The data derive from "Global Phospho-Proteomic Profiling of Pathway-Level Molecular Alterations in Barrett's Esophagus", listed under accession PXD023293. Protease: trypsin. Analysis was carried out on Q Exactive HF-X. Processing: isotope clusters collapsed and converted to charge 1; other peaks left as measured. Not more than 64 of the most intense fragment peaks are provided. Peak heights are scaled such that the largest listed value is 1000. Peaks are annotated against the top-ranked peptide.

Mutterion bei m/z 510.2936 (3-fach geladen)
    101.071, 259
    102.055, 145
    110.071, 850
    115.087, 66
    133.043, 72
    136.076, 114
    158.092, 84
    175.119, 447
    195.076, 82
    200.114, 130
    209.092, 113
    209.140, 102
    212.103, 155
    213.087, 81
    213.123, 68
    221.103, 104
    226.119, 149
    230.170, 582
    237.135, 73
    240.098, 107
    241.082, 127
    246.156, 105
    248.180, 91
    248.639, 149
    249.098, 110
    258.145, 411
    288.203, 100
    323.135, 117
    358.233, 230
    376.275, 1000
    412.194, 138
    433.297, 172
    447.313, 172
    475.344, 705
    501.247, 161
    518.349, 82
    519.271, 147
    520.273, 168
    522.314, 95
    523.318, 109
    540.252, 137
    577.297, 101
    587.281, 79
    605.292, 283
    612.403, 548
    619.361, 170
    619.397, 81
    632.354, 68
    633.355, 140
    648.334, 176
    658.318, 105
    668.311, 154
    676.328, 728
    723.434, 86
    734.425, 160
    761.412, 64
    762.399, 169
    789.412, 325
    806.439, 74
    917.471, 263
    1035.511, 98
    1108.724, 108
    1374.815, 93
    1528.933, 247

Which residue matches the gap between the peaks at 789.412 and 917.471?
That is a gap of 128.059, so it matches glutamine (Q) (residue mass 128.059).

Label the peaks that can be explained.
- Imm-Q, 101.07
- Imm-H, 110.07
- Imm-C(cam), 133.04
- int. HV-CO, 209.14
- tag ion, 230.17
- int. HV, 237.14
- b1, 358.23
- y1, 376.28
- y2, 475.34
- b3-H2O, 587.28
- b3, 605.29
- y3, 612.40
- a4, 648.33
- b4-H2O, 658.32
- b4, 676.33
- y4-NH3, 723.43
- b5, 789.41
- b6, 917.47

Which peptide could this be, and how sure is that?
[TMT6plex]-QC[Carbamidomethyl]SALQHVK[TMT6plex] - very strong

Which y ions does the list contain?
y1, y2 and y3.

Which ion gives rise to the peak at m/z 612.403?
m/z 612.403 corresponds to y3, i.e. the last 3 residues (HVK), charge 1+.

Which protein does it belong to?
MORC family CW-type zinc finger protein 3 (MORC3, Q14149), residues 786 to 794.